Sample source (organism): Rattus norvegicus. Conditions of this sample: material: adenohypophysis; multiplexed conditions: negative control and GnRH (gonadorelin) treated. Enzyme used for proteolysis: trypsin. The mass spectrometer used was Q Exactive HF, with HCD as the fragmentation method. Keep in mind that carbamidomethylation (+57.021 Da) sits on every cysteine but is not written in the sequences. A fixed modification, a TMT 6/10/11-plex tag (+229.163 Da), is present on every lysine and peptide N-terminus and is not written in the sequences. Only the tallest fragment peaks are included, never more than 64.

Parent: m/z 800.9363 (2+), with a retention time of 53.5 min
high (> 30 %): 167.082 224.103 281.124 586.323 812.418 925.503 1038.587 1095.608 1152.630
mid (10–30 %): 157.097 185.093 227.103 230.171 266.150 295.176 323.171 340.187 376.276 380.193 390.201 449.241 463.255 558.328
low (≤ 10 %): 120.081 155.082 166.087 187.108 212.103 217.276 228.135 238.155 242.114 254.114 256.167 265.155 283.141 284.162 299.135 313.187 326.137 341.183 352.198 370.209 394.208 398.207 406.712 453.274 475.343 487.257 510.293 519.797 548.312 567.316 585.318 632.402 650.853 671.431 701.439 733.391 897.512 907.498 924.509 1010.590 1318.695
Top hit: CPVPELLGGPSVF
Reliability: confident
Modified residues: only the fixed ones
Cleavages seen: 10 of 12
Stretches of unproven order: P4-E5, P10-S11
Explained peaks: 166.087 [y1], 265.155 [y2], 449.241 [y4], 390.201 [b1], 487.257 [b2], 586.323 [b3], 812.418 [b5], 925.503 [b6], 1038.587 [b7], 1095.608 [b8], 1152.630 [b9], 907.498 [b6-H2O], 1318.695 [b11-H2O], 558.328 [a3], 897.512 [a6], 1010.590 [a7], 155.082 [int(GP)], 157.097 [int(PS-CO)], 167.082 [int(PS-H2O)], 185.093 [int(PS)], 187.108 [int(SV)], 212.103 [int(GGP)], 224.103 [int(GPS-H2O)], 227.103 [int(PE)], 228.135 [int(LGG)], 242.114 [int(GPS)], 266.150 [int(PSV-H2O)], 284.162 [int(PSV)], 299.135 [int(GGPS)], 340.187 [int(PEL)], 341.183 [int(GPSV)], 453.274 [int(PELL)], 510.293 [int(PELLG)], 567.316 [int(PELLGG)], 120.081 [immonium F], 230.171 [tag ion]